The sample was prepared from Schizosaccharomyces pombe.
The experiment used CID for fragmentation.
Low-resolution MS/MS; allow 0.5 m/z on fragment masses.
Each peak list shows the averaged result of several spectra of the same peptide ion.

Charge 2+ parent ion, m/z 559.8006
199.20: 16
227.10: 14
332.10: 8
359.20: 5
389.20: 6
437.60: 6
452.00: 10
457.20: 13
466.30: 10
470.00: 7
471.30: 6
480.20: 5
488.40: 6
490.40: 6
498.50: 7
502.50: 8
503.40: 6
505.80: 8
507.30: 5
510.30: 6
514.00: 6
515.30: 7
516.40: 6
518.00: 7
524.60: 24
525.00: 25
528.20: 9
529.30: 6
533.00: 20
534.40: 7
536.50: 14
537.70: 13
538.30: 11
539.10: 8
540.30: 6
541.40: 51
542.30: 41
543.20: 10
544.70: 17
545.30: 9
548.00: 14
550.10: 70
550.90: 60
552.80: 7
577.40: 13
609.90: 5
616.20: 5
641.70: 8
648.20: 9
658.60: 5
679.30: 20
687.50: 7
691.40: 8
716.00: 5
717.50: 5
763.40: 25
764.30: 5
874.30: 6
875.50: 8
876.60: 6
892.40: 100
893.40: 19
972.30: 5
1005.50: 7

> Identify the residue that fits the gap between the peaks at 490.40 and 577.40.
With a residue mass of 87.03, serine (S) matches the gap of 87.00.

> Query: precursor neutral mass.
The expression (m/z − 1.00728) × 2 evaluates to 1117.587 Da.

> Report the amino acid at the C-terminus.
K, that is, lysine.

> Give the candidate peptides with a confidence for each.
LLEDASTIEK
Conf.: high, 99%

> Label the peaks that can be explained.
m/z 199.20: a2
m/z 227.10: b2
m/z 389.20: y3
m/z 471.30: b4
m/z 490.40: y4
m/z 577.40: y5
m/z 763.40: y7
m/z 764.30: y7 13C
m/z 892.40: y8
m/z 893.40: y8 13C
m/z 1005.50: y9

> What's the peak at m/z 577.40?
The peak at m/z 577.40 is the ion y5, which here means the last 5 residues (STIEK), charge 1+.

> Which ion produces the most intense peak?
The ion y8 accounts for m/z 892.40: the last 8 residues (EDASTIEK), charge 1+.

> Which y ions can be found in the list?
y3, y4, y5, y7, y8 and y9.